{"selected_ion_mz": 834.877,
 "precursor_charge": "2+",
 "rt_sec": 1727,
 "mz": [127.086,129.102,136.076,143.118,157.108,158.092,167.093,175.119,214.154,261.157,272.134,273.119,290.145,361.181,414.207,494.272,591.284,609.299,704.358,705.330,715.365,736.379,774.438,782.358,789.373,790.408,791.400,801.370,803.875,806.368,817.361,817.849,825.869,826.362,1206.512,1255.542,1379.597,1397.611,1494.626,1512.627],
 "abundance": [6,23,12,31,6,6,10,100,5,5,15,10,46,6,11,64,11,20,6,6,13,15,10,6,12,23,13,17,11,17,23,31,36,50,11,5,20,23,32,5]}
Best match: RAE(cam)FSGEC(cam)SNLADR (long shot, 35%)
Precursor neutral mass: 1667.739 Da
Matched peaks:
* 175.12 = y_1
* 826.36 = prec-NH3 2+
* 290.15 = y_2
* 825.87 = prec-H2O 2+
* 1494.63 = b_13
* 1379.60 = b_12
* 272.13 = y_2-H2O
* 414.21 = b_3
* 273.12 = y_2-NH3
* 158.09 = y_1-NH3
* 705.33 = b_6
* 361.18 = y_3
* 157.11 = y_1-H2O
* 1255.54 = y_11
* 1512.63 = y_13

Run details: The material is from Homo sapiens. The sample: material: lens fiber cells; extract: urea-insoluble fraction; lens region: inner nucleus. Proteins were cut into peptides with trypsin. Instrument: Q Exactive (fragmentation by HCD).